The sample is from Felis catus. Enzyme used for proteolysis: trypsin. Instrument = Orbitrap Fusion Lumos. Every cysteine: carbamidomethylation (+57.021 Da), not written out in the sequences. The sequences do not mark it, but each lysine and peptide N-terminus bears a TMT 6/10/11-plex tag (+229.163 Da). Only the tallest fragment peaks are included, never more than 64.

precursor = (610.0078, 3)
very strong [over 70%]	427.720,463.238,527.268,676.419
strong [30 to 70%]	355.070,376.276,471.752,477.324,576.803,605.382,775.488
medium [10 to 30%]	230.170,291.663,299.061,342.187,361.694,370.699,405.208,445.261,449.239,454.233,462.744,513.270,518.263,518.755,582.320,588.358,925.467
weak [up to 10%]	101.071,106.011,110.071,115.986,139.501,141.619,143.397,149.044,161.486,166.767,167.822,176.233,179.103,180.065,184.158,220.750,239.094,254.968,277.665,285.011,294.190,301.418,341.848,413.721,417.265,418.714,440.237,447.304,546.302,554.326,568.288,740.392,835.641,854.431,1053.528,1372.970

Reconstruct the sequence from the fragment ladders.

The precursor appears at m/z 610.0078 with charge 3+; its neutral mass is 1827.002 Da.

y fragments, read from the C-terminus, starting with one water and one proton (19.018):
y1 376.276: +357.258 = K(+229.16)
y2 477.324: +101.048 = T
y3 605.382: +128.058 = Q
y4 676.419: +71.037 = A
y5 775.488: +99.069 = V
Between the last y ion and the whole peptide (MH+): 1052.52 = a gap of unknown composition

b series, N-terminal residue first, counted from a proton (1.007):
b2 445.261: +444.254 = possibly N + T, or Q + S, after taking off the terminal +229.16
b3 582.320: +137.059 = H
b5 740.392: +158.072 = possibly A + S, or G + T
b6 854.431: +114.039 = N
b7 925.467: +71.036 = A
b8 1053.528: +128.061 = Q

Result: {444.254}H{158.072}NAQVAQTK, incomplete where a mass is shown.

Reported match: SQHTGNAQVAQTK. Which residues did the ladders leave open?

The gap of 444.254 is [TMT6plex]-SQ, calculated 444.254.
The gap of 158.072 is TG, calculated 158.069.
Peptide mass: 1827.000 Da (calculated).

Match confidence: 0.99
Peak labels:
m/z 101.071: imm. Q
m/z 110.071: imm. H
m/z 230.170: intact tag
m/z 291.663: b3 2+
m/z 294.190: y3-H2O 2+
m/z 342.187: b4 2+
m/z 361.694: b5-H2O 2+
m/z 370.699: b5 2+
m/z 376.276: y1
m/z 417.265: a2
m/z 418.714: b6-H2O 2+
m/z 427.720: b6 2+
m/z 445.261: b2
m/z 454.233: b7-H2O 2+
m/z 463.238: b7 2+
m/z 477.324: y2
m/z 518.263: b8-H2O 2+
m/z 518.755: b8-NH3 2+
m/z 527.268: b8 2+
m/z 554.326: a3
m/z 568.288: b9-NH3 2+
m/z 576.803: b9 2+
m/z 582.320: b3
m/z 588.358: y3-NH3
m/z 605.382: y3
m/z 676.419: y4
m/z 740.392: b5
m/z 775.488: y5
m/z 854.431: b6
m/z 925.467: b7
m/z 1053.528: b8